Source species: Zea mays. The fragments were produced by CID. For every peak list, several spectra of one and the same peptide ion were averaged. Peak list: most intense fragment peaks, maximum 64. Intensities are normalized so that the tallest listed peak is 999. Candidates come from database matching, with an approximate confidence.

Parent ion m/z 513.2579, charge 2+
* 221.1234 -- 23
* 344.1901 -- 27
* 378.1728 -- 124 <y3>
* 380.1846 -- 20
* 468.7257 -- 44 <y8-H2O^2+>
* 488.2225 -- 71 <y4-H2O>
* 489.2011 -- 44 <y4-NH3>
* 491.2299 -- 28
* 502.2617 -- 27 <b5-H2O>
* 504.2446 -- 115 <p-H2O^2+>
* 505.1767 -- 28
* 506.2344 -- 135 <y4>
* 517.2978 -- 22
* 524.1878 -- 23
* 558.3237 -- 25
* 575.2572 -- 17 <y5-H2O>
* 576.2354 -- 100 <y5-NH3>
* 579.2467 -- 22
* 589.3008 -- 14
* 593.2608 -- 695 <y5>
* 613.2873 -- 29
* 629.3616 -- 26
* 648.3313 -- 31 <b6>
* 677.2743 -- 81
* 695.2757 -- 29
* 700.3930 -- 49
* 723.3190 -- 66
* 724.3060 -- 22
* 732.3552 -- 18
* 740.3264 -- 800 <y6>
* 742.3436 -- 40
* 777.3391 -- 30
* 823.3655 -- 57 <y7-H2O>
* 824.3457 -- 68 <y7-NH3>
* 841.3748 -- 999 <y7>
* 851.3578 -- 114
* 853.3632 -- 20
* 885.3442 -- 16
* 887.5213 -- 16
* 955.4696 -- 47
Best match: ALTFSQC(+57.02)AK
Confidence: 0.99
PTMs: carbamidomethylation on C7
Theoretical neutral mass: 1024.5012 Da
Residues the ladder does not order: A1-L2, C7-K9